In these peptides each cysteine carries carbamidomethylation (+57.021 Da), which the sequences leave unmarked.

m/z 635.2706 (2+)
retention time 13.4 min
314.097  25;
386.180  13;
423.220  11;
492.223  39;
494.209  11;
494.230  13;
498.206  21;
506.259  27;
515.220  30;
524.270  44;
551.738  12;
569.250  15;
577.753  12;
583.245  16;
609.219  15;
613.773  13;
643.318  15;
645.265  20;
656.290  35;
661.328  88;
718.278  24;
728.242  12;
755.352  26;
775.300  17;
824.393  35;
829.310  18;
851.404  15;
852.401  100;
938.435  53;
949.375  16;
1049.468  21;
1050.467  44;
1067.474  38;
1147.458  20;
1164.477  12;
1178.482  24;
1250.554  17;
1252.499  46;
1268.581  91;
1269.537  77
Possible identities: {"DSENYHTFEK": "near certain"}
Modified residues: none; Precursor error: -3.4 ppm; Matched intensity: 45%; Bond coverage: 7 of 9; Order taken from the database: F8-K10
Annotated peaks: 314.097 (b3-H2O), 386.180 (int. HTF), 423.220 (y3), 506.259 (y4-H2O), 515.220 (int. HTFE), 524.270 (y4), 569.250 (y9-NH3(2+)), 577.753 (y9(2+)), 609.219 (b5), 643.318 (y5-H2O), 661.328 (y5), 824.393 (y6), 829.310 (b7-H2O), 938.435 (y7), 1049.468 (y8-H2O), 1067.474 (y8), 1269.537 (p)

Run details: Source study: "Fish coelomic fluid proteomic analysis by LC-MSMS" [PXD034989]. Enzyme: trypsin. The peptides were measured on timsTOF Pro.